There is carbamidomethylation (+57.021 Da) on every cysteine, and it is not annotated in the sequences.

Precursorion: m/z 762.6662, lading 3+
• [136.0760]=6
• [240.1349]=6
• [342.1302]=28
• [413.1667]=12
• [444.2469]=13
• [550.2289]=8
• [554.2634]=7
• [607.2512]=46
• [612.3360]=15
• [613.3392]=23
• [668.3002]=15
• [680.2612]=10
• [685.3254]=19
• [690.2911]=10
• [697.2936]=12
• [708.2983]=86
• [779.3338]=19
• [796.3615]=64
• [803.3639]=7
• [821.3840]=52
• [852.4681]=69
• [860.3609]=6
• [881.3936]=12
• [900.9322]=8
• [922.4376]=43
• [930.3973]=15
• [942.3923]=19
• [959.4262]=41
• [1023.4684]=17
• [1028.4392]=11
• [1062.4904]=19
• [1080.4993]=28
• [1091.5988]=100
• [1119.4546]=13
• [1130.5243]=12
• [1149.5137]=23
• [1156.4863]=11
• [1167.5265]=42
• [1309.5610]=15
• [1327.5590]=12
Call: VPQDNNQYCSGTTLTGCNEK (99%)
Modifications: only the fixed ones | Monoisotopic mass: 2284.9689 Da | Precursor mass error: +3.5 ppm | Matched intensity: 62% | Neutral mass: 2284.977 Da
Explained peaks:
708.2983 → y6
796.3615 → b7
821.3840 → y7
607.2512 → y5
922.4376 → y8
1167.5265 → y11
959.4262 → b8
1080.4993 → y10
1149.5137 → y11-H2O
779.3338 → b7-NH3
942.3923 → b8-NH3
1062.4904 → y10-H2O
1023.4684 → y9
1309.5610 → y12-H2O
668.3002 → b6
1119.4546 → b9
697.2936 → y18^3+
1327.5590 → y12
690.2911 → y6-H2O
550.2289 → y4
554.2634 → b5
803.3639 → y7-H2O
136.0760 → immonium Y

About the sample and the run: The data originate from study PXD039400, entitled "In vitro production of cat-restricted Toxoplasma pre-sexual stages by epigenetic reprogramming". Species in the dataset: Homo sapiens and Toxoplasma gondii RH. Recorded for this sample: strain: RH AP2XII-1 mAID / AP2XI-2 mAID; material: infected human foreskin fibroblast cells; genotype: AP2XII-1 and AP2XI-2 conditional double knockdown (auxin-inducible degron); treatment: indole-3-acetic acid (AP2 depletion); time: 48 h; medium: DMEM with 10% fetal bovine serum. Proteins were digested with trypsin. Source instrument: Q Exactive HF.